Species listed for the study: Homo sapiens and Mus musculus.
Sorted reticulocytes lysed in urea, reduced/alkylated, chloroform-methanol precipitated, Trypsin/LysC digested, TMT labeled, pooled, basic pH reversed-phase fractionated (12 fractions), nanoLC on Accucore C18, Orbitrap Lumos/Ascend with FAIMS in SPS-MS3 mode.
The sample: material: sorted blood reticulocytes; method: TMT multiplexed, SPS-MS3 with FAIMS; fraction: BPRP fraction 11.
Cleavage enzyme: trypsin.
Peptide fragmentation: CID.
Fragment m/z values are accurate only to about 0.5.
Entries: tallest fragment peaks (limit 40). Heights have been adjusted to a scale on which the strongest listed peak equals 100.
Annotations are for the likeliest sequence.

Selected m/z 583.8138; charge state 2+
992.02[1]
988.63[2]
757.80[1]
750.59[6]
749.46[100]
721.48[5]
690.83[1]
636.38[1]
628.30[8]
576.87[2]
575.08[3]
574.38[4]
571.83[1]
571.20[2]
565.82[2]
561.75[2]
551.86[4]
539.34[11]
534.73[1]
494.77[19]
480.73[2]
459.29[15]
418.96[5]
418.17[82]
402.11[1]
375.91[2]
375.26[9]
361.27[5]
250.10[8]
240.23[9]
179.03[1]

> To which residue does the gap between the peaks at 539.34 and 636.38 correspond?
The observed gap, 97.04, agrees with the residue mass of proline (P), 97.05.

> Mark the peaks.
179.03	y1 +C(cam)
250.10	y2 +A
418.17	y4 +PA
628.30	y6 +PI
539.34	b3 +(tmt)-ATH
636.38	b4 +P
749.46	b5 +I
375.26	b5^2
459.29	b7^2 +PA
988.63	b8 +A
494.77	b8^2
721.48	a5
575.08	prec-H2O^2
750.59	b5+i

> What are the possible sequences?
(tmt)-ATHPIPAAC(cam)
How sure: 99%

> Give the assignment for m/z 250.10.
The peak at m/z 250.10 belongs to y2, i.e. the last 2 residues (AC), charge 1+.

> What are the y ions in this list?
y1, y2, y4 and y6.